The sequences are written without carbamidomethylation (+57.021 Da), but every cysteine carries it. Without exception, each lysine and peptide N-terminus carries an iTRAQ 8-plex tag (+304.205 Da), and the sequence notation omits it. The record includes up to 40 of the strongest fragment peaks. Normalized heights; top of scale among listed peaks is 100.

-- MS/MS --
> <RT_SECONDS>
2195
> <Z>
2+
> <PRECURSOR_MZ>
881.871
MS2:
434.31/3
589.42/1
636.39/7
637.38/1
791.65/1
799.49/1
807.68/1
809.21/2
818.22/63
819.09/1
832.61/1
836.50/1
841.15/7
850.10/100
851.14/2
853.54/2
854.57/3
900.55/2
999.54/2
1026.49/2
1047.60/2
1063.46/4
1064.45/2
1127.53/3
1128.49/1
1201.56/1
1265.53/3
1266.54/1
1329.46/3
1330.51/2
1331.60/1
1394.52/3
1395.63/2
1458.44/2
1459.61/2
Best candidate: ESDTYFCM[Oxidation]SM[Oxidation]R (confidence 90%)
PTMs: oxidation on M8 and oxidation on M10; Elemental formula: C65[13C]7H111N18[15N]O26S3; Calculated mass: 1761.7315 Da; Bond coverage: 4 of 10; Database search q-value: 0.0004; From protein: Peptidylglycine alpha-amidating monooxygenase (Pam, P14925); Protein positions: 75-85; Precursor neutral mass: 1761.727 Da; Stretches of unproven order: S2-D3, T4-Y5, C7-R11
What each peak is:
434.31,b1
636.39,b3
637.38,b3 iso1
900.55,b5
1047.60,b6
1127.53,y8
1128.49,y8 iso1
1329.46,y10
1330.51,y10 iso1

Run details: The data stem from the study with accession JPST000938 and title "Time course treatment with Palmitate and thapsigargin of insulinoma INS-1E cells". Material from Rattus rattus was analysed. Recorded for this sample: material: INS-1E insulinoma cells; strain: INS-1E. Protease for the digest: trypsin. Data were collected with CID fragmentation on LTQ Orbitrap Velos. MS2 resolution: low (0.5 m/z tolerance).